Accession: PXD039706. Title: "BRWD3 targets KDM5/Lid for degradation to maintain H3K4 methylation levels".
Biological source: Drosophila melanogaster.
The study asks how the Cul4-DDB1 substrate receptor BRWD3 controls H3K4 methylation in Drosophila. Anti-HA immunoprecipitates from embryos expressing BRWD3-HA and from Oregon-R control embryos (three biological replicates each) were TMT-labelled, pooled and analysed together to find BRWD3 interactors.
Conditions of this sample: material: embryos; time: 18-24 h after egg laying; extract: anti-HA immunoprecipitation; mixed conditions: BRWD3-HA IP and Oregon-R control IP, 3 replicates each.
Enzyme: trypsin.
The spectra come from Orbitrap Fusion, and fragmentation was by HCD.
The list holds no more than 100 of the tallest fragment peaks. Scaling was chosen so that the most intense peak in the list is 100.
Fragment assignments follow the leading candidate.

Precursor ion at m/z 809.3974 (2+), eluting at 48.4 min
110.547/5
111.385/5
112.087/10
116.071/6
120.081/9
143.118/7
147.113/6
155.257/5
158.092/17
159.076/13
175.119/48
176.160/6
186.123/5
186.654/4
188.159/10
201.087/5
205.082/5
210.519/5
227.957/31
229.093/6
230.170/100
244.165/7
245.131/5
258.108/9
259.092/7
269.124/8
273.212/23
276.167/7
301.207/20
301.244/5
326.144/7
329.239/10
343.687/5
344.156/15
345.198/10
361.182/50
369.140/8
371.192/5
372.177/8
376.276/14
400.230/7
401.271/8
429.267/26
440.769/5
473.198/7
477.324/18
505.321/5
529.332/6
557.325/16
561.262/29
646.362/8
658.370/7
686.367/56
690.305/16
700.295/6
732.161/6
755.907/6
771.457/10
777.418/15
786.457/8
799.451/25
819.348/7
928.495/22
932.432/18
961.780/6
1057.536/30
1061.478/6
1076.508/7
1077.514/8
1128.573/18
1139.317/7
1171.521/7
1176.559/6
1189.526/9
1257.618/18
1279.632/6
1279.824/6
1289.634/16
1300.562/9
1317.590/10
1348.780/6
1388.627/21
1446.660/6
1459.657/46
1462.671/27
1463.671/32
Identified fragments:
ion	m/z
y1	175.119
y2	361.182
y4	561.262
y5	690.305
y6	819.348
y7	932.432
y8	1061.478
y9	1189.526
y10	1317.590
b1	301.207
b2	429.267
b3	557.325
b4	686.367
b5	799.451
b6	928.495
b7	1057.536
b8	1128.573
b9	1257.618
y1-NH3	158.092
y2-NH3	344.156
y3-NH3	473.198
y9-H2O	1171.521
y10-NH3	1300.562
a1	273.212
a2	401.271
a3	529.332
a4	658.370
a5	771.457
int EA	201.087
int QE	258.108
int EE	259.092
int QEL	371.192
int ELE	372.177
R-NH3 immonium	112.087
tag ion	230.170
Candidate: [TMT6plex]-AQQELEEAEE[Carbamidomethyl]R - 90%
PTMs: a TMT 6/10/11-plex tag on the N-terminus and carbamidomethylation on E10; Error: -2.6 ppm; Bonds covered: 10 of 10; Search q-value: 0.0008; Order not fixed by the main ion series: none